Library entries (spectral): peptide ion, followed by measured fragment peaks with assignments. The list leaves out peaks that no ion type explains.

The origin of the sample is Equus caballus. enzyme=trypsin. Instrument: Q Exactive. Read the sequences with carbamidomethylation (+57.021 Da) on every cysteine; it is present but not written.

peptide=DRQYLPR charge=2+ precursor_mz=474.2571
```
101.071/12 = immonium Q
112.087/25 = immonium R-NH3
136.076/33 = immonium Y
157.109/8 = y(1)-H2O
158.092/20 = y(1)-NH3
175.119/48 = y(1)
255.109/30 = b(2)-NH3
255.145/55 = y(2)-NH3
272.135/22 = b(2)
272.172/36 = y(2)
383.167/15 = b(3)-NH3
385.255/15 = y(3)
400.194/11 = b(3)
408.229/26 = y(6)-NH3²⁺
416.743/100 = y(6)²⁺
448.229/4 = internal-RQY
465.251/5 = precursor-H2O²⁺
465.744/12 = precursor-NH3²⁺
535.263/12 = a(4)
546.230/4 = b(4)-NH3
548.319/32 = y(4)
561.312/8 = internal-RQYL
563.256/23 = b(4)
648.346/30 = a(5)
659.353/12 = y(5)-NH3
676.339/22 = b(5)
676.380/20 = y(5)
```
Estimated probability: 99%

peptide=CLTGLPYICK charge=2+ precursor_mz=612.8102
```
129.102/27 = y(1)-H2O
130.086/11 = y(1)-NH3
133.043/32 = a(1)
136.076/22 = immonium Y
147.113/13 = y(1)
183.149/7 = internal-LP-CO
211.144/7 = internal-LP
233.128/15 = internal-PY-CO
246.127/100 = a(2)
254.150/2 = internal-LTG-H2O
261.124/30 = internal-PY
272.160/2 = internal-LTG
274.122/16 = b(2)
289.133/5 = y(2)-H2O
307.144/40 = y(2)
374.208/11 = internal-LPY
375.170/7 = b(3)
414.180/5 = b(4)-H2O
420.228/17 = y(3)
432.193/4 = b(4)
534.238/5 = internal-PYIC
583.290/5 = y(4)
680.344/32 = y(5)
850.447/4 = y(7)
951.498/13 = y(8)
```
Estimated probability: 99%

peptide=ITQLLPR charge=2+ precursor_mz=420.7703
```
101.072/44 = immonium Q
112.087/17 = immonium R-NH3
158.093/14 = y(1)-NH3
175.119/82 = y(1)
187.144/67 = a(2)
197.129/29 = b(2)-H2O
215.140/21 = b(2)
255.146/76 = y(2)-NH3
272.172/94 = y(2)
325.188/26 = b(3)-H2O
343.199/22 = b(3)
385.256/59 = y(3)
498.341/100 = y(4)
609.372/25 = y(5)-NH3
626.400/80 = y(5)
727.447/81 = y(6)
```
Estimated probability: 99%

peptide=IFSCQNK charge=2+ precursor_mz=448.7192
```
101.071/3 = immonium Q
120.081/100 = immonium F
129.102/72 = y(1)-H2O
130.086/18 = y(1)-NH3
133.043/18 = immonium C(cam)
147.113/17 = y(1)
233.165/31 = a(2)
244.129/6 = y(2)-NH3
261.156/14 = b(2)
348.188/16 = b(3)
508.219/15 = b(4)
636.278/13 = b(5)
```
Estimated probability: 98%